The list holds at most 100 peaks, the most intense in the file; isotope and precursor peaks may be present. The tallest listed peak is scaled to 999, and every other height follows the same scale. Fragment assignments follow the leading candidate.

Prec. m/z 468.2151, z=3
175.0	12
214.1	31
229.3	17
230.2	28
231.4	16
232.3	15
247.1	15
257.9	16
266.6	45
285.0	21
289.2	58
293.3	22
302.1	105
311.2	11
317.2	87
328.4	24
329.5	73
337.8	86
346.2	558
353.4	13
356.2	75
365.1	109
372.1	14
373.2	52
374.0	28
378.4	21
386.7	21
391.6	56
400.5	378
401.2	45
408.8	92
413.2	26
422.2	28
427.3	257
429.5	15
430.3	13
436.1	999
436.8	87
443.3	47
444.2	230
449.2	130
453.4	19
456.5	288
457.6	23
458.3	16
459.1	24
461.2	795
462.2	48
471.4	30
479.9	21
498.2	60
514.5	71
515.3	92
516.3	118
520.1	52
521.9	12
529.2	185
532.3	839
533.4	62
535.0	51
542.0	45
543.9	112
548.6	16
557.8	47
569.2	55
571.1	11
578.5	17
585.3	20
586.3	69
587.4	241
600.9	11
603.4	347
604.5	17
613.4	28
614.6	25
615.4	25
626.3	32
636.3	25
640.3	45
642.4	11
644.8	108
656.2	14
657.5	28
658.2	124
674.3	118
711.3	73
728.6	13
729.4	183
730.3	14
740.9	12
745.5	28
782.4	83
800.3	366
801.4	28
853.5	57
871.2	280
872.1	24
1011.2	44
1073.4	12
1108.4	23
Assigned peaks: y2 at 289.2, y3 at 346.2, y4 at 461.2, y5 at 532.3, y6 at 603.4, y6++ at 302.1, y7 at 674.3, y7++ at 337.8, y8 at 745.5, y8++ at 373.2, y9++ at 408.8, y11++ at 479.9, y13++ at 543.9, y15++ at 644.8, b3 at 230.2, b4 at 317.2, b7 at 516.3, b9 at 658.2, b10 at 729.4, b11 at 800.3, b11++ at 400.5, b12 at 871.2, b12++ at 436.1, b14++ at 529.2, b15++ at 557.8, y4-H2O at 443.3, y6-H2O at 585.3, b9-H2O at 640.3, b11-H2O at 782.4, b12-H2O++ or b6-H2O at 427.3, y10++ or y4-NH3 at 444.2, y12++ or y5-NH3 at 515.3, y14++ or b8 at 587.4, y4 M+1 at 462.2, y5 M+1 at 533.4, y6 M+1 at 604.5, b10 M+1 at 730.3, b11 M+1 at 801.4, b12 M+1 at 872.1
Best hit: GGDSGAAAAAAAADGNR (high, 99%)
Modified residues: none; Chemical formula: C53H87N21O24; Precursor error: +0.1 ppm; Explained intensity: 76%; Bond coverage: 13 of 16; Protein match: Major ampullate spidroin 3B variant 3 (MaSp3B3, A0A8X6WIM3); Residues: 473-489; Organism: Trichonephila clavipes; Measured neutral mass: 1401.623 Da

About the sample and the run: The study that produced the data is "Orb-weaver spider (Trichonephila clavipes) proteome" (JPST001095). The sample under study is from Trichonephila clavipes. Recorded for this sample: material: dragline silk. For digestion, trypsin was used. Recorded on LTQ Orbitrap. Low-resolution MS/MS; allow 0.5 m/z on fragment masses.